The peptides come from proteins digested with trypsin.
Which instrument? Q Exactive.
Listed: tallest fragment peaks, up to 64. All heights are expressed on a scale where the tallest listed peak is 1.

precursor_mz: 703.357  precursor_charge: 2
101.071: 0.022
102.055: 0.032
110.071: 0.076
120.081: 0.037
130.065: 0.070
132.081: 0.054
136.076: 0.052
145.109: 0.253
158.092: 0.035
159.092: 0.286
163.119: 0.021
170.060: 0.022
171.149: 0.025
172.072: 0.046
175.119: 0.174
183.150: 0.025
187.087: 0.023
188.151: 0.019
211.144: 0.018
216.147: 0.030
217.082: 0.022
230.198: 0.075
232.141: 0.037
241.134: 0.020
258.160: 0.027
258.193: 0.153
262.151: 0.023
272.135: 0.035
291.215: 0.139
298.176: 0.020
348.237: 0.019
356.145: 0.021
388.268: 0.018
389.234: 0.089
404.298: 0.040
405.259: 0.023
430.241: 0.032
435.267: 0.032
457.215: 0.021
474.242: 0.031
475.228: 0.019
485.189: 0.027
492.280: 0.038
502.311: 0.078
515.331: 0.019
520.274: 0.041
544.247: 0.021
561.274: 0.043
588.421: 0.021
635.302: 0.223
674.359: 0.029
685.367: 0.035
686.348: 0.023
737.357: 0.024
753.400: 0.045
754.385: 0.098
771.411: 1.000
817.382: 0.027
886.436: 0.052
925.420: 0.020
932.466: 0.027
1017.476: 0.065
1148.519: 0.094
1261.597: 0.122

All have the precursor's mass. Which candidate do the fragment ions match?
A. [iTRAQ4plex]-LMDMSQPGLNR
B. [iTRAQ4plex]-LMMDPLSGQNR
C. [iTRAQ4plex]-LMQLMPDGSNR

[iTRAQ4plex]-LMMDPLSGQNR, choice B.

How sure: firm, 99%
Peaks accounted for: y7 771.411, tag ion 145.109, b4 635.302, y1 175.119, b1 258.193, y7-17 754.385, y10 1148.519, b2 389.234, a1 230.198, y9 1017.476, y8 886.436, y7-18 753.400, y5 561.274, b3 520.274, a3 492.280, y1-17 158.092, y2-17 272.135, y4 474.242, y6 674.359, b7 932.466, int(PL-28) 183.150, imm. Q 101.071, y5-17 544.247, y4-17 457.215, int(PLS) 298.176, int(PL) 211.144